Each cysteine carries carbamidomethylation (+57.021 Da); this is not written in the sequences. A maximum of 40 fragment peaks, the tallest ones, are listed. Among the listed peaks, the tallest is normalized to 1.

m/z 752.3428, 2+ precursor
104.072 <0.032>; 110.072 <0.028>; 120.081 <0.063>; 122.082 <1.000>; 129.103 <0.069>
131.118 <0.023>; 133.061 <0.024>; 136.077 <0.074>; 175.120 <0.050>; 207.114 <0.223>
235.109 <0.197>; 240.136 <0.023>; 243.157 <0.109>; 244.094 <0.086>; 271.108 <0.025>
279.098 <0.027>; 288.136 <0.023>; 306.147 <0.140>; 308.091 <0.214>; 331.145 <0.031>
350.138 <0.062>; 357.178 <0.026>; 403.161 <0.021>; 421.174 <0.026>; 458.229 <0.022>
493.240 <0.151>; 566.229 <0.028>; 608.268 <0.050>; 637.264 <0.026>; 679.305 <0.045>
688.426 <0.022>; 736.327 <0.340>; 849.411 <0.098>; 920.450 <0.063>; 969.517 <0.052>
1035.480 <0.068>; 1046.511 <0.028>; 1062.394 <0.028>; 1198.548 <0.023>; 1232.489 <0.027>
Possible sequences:
1. SFAYDAIGADGSSSR [99%]
Chemical formula: C63H94N18O25; Calculated mass: 1502.6638 Da; Explained intensity: 52%; Backbone bonds with an ion: 10 of 14; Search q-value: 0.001; Taxon: Ixodes scapularis; Measured neutral mass: 1502.671 Da; Peptide ends: one end was not made by the enzyme; Residues whose order the peaks leave open: S1-F2, G11-S14
Fragment annotation: 736.327 [y8] | 207.114 [a2] | 235.109 [b2] | 493.240 [y5] | 306.147 [b3] | 849.411 [y9] | 244.094 [internal-GAD] | 136.077 [Y immonium] | 1035.480 [y11] | 120.081 [F immonium] | 920.450 [y10] | 350.138 [internal-AYD] | 175.120 [y1] | 608.268 [y6] | 679.305 [y7] | 566.229 [b5-H2O] | 279.098 [internal-YD] | 637.264 [b6-H2O] | 357.178 [internal-DAIG] | 421.174 [internal-AYDA] | 1198.548 [y12] | 288.136 [b3-H2O]

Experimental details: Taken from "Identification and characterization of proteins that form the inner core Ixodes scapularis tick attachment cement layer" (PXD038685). Species listed for the study: Ixodes scapularis and Oryctolagus cuniculus. Sample conditions: extract: urea protein extract, trypsin digest. Peptides were produced with trypsin as the protease. The spectra were recorded on Q Exactive HF.